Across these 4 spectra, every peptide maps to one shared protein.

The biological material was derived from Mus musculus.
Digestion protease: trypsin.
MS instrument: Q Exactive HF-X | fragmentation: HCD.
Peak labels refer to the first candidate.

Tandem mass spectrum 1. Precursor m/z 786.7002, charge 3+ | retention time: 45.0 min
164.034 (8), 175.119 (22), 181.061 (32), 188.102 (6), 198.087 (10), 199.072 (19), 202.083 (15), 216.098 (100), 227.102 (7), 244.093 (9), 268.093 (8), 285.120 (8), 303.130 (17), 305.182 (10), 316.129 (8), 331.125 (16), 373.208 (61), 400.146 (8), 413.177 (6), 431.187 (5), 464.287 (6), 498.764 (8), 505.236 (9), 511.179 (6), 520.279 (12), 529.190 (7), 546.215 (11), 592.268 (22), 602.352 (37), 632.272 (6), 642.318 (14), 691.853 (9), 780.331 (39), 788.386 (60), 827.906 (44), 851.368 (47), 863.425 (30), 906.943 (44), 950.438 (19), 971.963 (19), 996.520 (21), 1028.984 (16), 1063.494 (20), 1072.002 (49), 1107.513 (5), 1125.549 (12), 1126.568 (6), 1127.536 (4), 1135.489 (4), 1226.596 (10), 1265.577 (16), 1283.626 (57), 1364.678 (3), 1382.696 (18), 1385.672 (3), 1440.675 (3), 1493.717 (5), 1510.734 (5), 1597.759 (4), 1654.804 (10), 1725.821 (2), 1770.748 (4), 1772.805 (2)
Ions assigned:
| m/z | ion |
|---|---|
| 373.208 | y3 |
| 520.279 | y4 |
| 996.520 | y8 |
| 498.764 | y8(2+) |
| 1125.549 | y9 |
| 1226.596 | y10 |
| 1283.626 | y11 |
| 642.318 | y11(2+) |
| 1382.696 | y12 |
| 691.853 | y12(2+) |
| 1654.804 | y15 |
| 827.906 | y15(2+) |
| 863.425 | y16(2+) |
| 906.943 | y17(2+) |
| 1072.002 | y20(2+) |
| 216.098 | b2 |
| 303.130 | b3 |
| 546.215 | b5 |
| 1364.678 | y12-18 |
| 1493.717 | y13-17 |
| 1063.494 | y20-17(2+) |
| 198.087 | b2-18 |
| 199.072 | b2-17 |
| 285.120 | b3-18 |
| 400.146 | b4-17 |
| 529.190 | b5-17 |
| 188.102 | a2 |
| 202.083 | int. SN |
| 227.102 | int. PE |
| 244.093 | int. NE |
| 331.125 | int. SNE |
Best match: SQSNESAGSQVGTEFKSNFPEK
ID confidence: near certain

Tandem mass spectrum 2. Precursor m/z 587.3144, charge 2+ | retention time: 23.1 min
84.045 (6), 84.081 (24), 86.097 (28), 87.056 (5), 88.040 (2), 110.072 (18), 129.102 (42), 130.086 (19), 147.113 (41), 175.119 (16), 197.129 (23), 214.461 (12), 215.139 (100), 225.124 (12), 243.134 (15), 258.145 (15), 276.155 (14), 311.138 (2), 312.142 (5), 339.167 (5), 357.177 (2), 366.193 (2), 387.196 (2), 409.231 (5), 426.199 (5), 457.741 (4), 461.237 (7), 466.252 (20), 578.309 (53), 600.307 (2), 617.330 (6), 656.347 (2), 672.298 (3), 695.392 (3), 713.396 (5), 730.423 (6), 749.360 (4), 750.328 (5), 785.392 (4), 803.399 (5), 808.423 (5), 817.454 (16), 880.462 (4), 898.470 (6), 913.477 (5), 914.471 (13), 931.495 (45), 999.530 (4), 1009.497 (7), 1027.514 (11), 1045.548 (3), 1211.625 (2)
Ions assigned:
| m/z | ion |
|---|---|
| 147.113 | y1 |
| 276.155 | y2 |
| 461.237 | y4 |
| 730.423 | y6 |
| 817.454 | y7 |
| 409.231 | y7(2+) |
| 931.495 | y8 |
| 466.252 | y8(2+) |
| 243.134 | b2 |
| 357.177 | b3 |
| 713.396 | b6 |
| 898.470 | b8 |
| 1027.514 | b9 |
| 129.102 | y1-18 |
| 130.086 | y1-17 |
| 258.145 | y2-18 |
| 600.307 | y5-17 |
| 913.477 | y8-18 |
| 914.471 | y8-17 |
| 457.741 | y8-17(2+) |
| 225.124 | b2-18 |
| 339.167 | b3-18 |
| 426.199 | b4-18 |
| 880.462 | b8-18 |
| 1009.497 | b9-18 |
| 215.139 | a2 |
| 578.309 | precursor-18(2+) |
| 84.045 | imm(E-18) |
| 84.081 | imm(K-17) |
| 86.097 | imm(L/I) |
| 87.056 | imm(N) |
Best match: EINSLRGQEK
ID confidence: near certain

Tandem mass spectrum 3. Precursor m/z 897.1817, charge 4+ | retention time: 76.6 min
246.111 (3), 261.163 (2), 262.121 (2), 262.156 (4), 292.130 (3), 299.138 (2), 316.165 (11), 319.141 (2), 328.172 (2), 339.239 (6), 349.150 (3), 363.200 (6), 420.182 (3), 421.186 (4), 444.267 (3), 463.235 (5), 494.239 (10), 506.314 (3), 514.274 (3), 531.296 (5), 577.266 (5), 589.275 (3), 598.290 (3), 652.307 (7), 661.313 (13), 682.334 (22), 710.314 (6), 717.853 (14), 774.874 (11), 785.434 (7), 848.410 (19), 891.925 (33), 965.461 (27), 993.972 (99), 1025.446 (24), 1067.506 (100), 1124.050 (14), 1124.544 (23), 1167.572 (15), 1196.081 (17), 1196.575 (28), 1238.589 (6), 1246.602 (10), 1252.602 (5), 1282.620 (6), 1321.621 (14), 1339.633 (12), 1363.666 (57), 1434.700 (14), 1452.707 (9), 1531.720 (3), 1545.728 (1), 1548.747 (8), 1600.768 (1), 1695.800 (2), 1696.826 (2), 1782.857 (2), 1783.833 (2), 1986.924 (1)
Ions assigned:
| m/z | ion |
|---|---|
| 262.156 | y2 |
| 363.200 | y3 |
| 494.239 | y4 |
| 710.314 | y6 |
| 1025.446 | y9 |
| 577.266 | y10(2+) |
| 1363.666 | y12 |
| 682.334 | y12(2+) |
| 1434.700 | y13 |
| 717.853 | y13(2+) |
| 1548.747 | y14 |
| 774.874 | y14(2+) |
| 1695.800 | y15 |
| 848.410 | y15(2+) |
| 1782.857 | y16 |
| 891.925 | y16(2+) |
| 965.461 | y17(2+) |
| 1986.924 | y18 |
| 993.972 | y18(2+) |
| 1067.506 | y19(2+) |
| 1124.050 | y20(2+) |
| 1167.572 | y21(2+) |
| 1196.081 | y22(2+) |
| 1246.602 | y23(2+) |
| 531.296 | b5 |
| 598.290 | b12(2+) |
| 1252.602 | b13 |
| 1339.633 | b14 |
| 1452.707 | b15 |
| 1531.720 | y14-17 |
| 514.274 | b5-17 |
| 1321.621 | b14-18 |
| 661.313 | b14-18(2+) |
| 262.121 | int. FN |
| 292.130 | int. GFS |
| 316.165 | int. PFA |
| 319.141 | int. FGN |
| 339.239 | int. PLK |
| 349.150 | int. SFN |
| 463.235 | int. PFAF |
| 1124.544 | y20(2+) iso1 |
| 1196.575 | y22(2+) iso1 |
Best match: SKPFAFGNSSATGSLFGFSFNAPLKNSNSEMTSR
ID confidence: near certain

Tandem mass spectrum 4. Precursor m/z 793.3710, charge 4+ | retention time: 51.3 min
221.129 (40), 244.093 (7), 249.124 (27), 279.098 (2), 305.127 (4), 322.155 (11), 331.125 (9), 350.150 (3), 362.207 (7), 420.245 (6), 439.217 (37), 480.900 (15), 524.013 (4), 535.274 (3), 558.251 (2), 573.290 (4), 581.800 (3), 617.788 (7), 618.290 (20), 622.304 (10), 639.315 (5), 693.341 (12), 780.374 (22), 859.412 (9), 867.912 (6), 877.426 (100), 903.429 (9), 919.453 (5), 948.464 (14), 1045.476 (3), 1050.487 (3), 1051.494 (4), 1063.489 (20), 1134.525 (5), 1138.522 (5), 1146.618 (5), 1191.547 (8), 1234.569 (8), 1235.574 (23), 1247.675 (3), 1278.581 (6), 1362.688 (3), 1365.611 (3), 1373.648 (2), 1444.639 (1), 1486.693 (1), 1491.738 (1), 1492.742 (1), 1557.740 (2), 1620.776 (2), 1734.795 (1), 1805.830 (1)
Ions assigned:
| m/z | ion |
|---|---|
| 420.245 | y4 |
| 535.274 | y5 |
| 622.304 | y6 |
| 693.341 | y7 |
| 780.374 | y8 |
| 877.426 | y9 |
| 439.217 | y9(2+) |
| 948.464 | y10 |
| 1063.489 | y11 |
| 1134.525 | y12 |
| 1191.547 | y13 |
| 1278.581 | y14 |
| 1365.611 | y15 |
| 249.124 | b2 |
| 362.207 | b3 |
| 919.453 | b8 |
| 1146.618 | b10 |
| 1362.688 | b12 |
| 1491.738 | b13 |
| 1620.776 | b14 |
| 867.912 | b15(2+) |
| 903.429 | b16(2+) |
| 859.412 | y9-18 |
| 1045.476 | y11-18 |
| 1138.522 | b22-18(2+) |
| 221.129 | a2 |
| 244.093 | int. DQ |
| 331.125 | int. TND |
| 1492.742 | b13 iso1 |
Best match: TFLTNDQVKVTDEENASSGADAPSASDTTAK
ID confidence: near certain

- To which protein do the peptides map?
  E3 SUMO-protein ligase RanBP2 (Ranbp2, Q9ERU9).